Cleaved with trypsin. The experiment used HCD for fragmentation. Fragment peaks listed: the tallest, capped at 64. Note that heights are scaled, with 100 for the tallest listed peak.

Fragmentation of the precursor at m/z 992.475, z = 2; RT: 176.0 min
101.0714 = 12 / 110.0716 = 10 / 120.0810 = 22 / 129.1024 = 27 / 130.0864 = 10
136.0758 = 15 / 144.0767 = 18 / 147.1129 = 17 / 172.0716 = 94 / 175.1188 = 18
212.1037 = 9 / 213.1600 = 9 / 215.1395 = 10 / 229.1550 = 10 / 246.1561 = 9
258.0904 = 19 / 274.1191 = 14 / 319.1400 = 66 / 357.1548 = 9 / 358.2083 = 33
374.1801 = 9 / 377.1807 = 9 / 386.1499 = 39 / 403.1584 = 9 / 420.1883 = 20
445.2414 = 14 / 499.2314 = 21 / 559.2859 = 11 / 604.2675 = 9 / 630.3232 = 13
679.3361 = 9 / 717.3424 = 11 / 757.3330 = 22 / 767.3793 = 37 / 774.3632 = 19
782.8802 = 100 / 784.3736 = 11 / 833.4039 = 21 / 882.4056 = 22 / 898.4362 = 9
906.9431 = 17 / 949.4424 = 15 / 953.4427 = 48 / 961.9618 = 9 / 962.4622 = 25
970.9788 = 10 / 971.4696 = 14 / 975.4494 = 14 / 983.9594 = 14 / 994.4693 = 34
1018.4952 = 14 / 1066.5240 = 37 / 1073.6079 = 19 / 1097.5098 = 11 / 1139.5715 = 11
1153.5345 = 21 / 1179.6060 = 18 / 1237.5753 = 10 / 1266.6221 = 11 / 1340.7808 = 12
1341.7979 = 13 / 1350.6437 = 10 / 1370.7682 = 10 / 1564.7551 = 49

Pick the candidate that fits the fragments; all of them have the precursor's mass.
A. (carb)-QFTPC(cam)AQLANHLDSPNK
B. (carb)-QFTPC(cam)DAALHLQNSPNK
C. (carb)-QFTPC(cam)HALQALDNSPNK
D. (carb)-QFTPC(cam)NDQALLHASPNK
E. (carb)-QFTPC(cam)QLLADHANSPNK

Answer: E, (carb)-QFTPC(cam)QLLADHANSPNK.

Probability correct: 99%
Ions assigned:
101.0714  Q immonium
110.0716  H immonium
120.0810  F immonium
129.1024  y1-H2O+
130.0864  y1-NH3+
144.0767  a1+
147.1129  y1+
172.0716  b1+
212.1037  PN internal
258.0904  PC(cam) internal
319.1400  b2+
358.2083  y3+
386.1499  PC(cam)Q internal
403.1584  b3-NH3+
420.1883  b3+
445.2414  y4+
499.2314  b4-H2O+
559.2859  y5+
630.3232  y6+
767.3793  y7+
774.3632  y14-NH3++
782.8802  y14++
833.4039  y15++
882.4056  y8+
906.9431  y16++
953.4427  y9+
983.9594  parent-NH3++
1066.5240  y10+
1179.6060  y11+
1564.7551  y14+